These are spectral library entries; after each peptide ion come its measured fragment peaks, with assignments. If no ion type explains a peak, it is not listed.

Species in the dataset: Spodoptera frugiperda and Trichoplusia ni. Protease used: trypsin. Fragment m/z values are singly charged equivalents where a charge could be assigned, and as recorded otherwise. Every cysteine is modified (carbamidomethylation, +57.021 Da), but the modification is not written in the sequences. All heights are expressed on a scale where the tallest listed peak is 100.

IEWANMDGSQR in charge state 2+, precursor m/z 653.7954
159.0920, 54% (imm. W)
175.1192, 5% (y1)
215.1392, 31% (a2)
230.1294, 7% (internal WA-CO)
243.1342, 28% (b2)
258.1241, 7% (internal WA)
286.1511, 1% (y2-NH3)
288.1345, 3% (internal EW-CO)
298.1196, 6% (internal EW-H2O)
303.1780, 3% (y2)
316.1310, 3% (internal EW)
372.1655, 5% (internal WAN)
390.2115, 3% (y3)
429.2119, 14% (b3)
447.2315, 45% (y4)
500.2509, 4% (b4)
532.7339, 3% (y9++)
545.2349, 2% (y5-NH3)
562.2589, 32% (y5)
693.2996, 30% (y6)
807.3427, 85% (y7)
861.3552, 10% (y8-NH3)
878.3794, 94% (y8)
1047.4279, 14% (y9-NH3)
1064.4578, 100% (y9)
1175.4917, 9% (y10-H2O)
1193.5013, 20% (y10)
Probability: 99%

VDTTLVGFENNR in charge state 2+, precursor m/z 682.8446
120.0807, 3% (imm. F)
175.1194, 5% (y1)
215.1019, 12% (b2)
289.1617, 3% (y2)
298.1392, 15% (b3-H2O)
399.1903, 10% (b4-H2O)
403.2051, 4% (y3)
512.2729, 5% (b5-H2O)
530.2830, 4% (b5)
532.2507, 4% (y4)
679.3145, 11% (y5)
736.3376, 100% (y6)
818.3806, 4% (y7-NH3)
835.4088, 82% (y7)
948.4904, 26% (y8)
1150.5907, 4% (y10)
Probability: 99%